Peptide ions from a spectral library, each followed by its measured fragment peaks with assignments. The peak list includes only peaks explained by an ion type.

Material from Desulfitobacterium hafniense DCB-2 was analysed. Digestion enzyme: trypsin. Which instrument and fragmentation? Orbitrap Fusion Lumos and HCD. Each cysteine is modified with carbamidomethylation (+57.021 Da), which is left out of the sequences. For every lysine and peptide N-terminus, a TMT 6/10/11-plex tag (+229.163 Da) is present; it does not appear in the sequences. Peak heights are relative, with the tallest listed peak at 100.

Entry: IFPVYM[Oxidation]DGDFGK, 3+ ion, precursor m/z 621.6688
> 120.082 (22) imm(F)
> 136.077 (62) imm(Y)
> 169.135 (3) internal-PV-CO
> 173.057 (2) internal-DG
> 197.130 (2) internal-PV
> 230.172 (39) intact tag
> 245.131 (2) internal-FP
> 263.072 (9) internal-M[Oxidation]D
> 288.085 (4) internal-DGD
> 311.109 (6) internal-YM[Oxidation]
> 315.263 (21) a1
> 320.094 (3) internal-M[Oxidation]DG
> 343.258 (41) b1
> 360.195 (2) internal-PVY
> 376.280 (19) y1
> 426.137 (5) internal-YM[Oxidation]D
> 433.302 (73) y2
> 435.122 (4) internal-M[Oxidation]DGD
> 462.333 (9) a2
> 490.328 (100) b2
> 580.372 (47) y3
> 587.382 (19) b3
> 658.456 (29) a4
> 686.451 (79) b4
> 695.400 (13) y4
> 734.411 (2) y5-H2O
> 752.421 (18) y5
> 821.520 (11) a5
> 849.440 (4) y6-H2O
> 849.515 (21) b5
> 867.449 (18) y6
> 950.487 (4) y7-CH4SO
> 1113.552 (2) y8-CH4SO
> 1219.630 (2) b9-CH4SO
> 1220.634 (2) b9-CH4SO isotope
Probability: 0.99

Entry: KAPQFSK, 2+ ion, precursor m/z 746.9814
> 226.121 (7) internal-PQ
> 230.172 (100) intact tag
> 373.190 (3) internal-PQF
> 376.279 (16) y1
> 442.296 (3) b4++
> 463.312 (18) y2
> 559.438 (30) a1
> 587.433 (79) b1
> 610.382 (18) y3
> 630.476 (21) a2
> 658.471 (35) b2
> 721.414 (3) y4-NH3
> 738.441 (5) y4
> 817.484 (2) y5-H2O
> 835.494 (61) y5
> 855.589 (8) a4
> 883.584 (11) b4
> 906.532 (32) y6
> 1002.658 (9) a5
> 1030.653 (6) b5
> 1089.691 (2) a6
> 1117.686 (4) b6
Probability: 0.99